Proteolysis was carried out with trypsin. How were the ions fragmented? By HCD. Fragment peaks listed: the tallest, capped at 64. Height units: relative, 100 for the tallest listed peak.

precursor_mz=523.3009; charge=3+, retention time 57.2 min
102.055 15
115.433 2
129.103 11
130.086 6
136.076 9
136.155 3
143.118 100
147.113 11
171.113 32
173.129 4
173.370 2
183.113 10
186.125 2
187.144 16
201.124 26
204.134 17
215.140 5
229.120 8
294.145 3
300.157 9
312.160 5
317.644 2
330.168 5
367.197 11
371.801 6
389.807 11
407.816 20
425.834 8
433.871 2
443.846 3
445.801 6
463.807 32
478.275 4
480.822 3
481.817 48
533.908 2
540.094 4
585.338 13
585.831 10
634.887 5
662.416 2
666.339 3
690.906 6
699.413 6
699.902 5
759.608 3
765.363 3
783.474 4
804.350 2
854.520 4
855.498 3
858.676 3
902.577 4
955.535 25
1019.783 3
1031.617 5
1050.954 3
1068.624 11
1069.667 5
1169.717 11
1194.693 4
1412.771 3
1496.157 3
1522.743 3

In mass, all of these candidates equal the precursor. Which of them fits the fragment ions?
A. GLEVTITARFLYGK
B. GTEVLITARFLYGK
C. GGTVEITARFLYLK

Option A. A count of matched b and y ions gives 9 for A, 6 for B and 1 for C.

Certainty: 0.99
Ion assignments: 102.055 [immonium E], 129.103 [y1-H2O], 130.086 [y1-NH3], 136.076 [immonium Y], 143.118 [a2], 147.113 [y1], 171.113 [b2], 173.129 [VT-CO internal], 183.113 [VT-H2O internal], 186.125 [y2-H2O], 187.144 [TI-CO internal], 201.124 [VT internal], 204.134 [y2], 215.140 [TI internal], 229.120 [EV internal], 300.157 [b3], 330.168 [EVT internal], 367.197 [y3], 478.275 [y8^2], 585.338 [y10^2], 955.535 [y8], 1068.624 [y9]